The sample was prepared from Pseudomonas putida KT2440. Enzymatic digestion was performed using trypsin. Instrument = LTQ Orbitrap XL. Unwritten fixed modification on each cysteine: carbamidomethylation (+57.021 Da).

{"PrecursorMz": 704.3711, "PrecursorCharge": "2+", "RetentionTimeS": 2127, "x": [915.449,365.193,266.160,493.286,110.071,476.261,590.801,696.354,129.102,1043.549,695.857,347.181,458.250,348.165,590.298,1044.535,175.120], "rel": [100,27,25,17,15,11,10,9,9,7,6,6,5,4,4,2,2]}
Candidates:
1) LNHKPAELSGGER [90%]
PTMs: none; Chemical formula: C59H98N20O20; Calculated mass: 1406.7266 Da; Precursor mass error: +0.7 ppm; Matched intensity: 93%; Bonds covered: 4 of 12; Protein: Lipoprotein-releasing system ATP-binding protein LolD (lolD, Q88KY4); Protein positions: 140-152; Neutral mass: 1406.728 Da; Order not shown by the fragments: L1-N2, P5-E12
Marked peaks: imm(H) = 110.071, y1 = 175.120, internal HK = 266.160, b3-H2O = 347.181, b3-NH3 = 348.165, b3 = 365.193, b4-NH3 = 476.261, b4 = 493.286, y11++ = 590.801, precursor-NH3++ = 695.857, precursor-NH3++ M+1 = 696.354, y9 = 915.449, y10 = 1043.549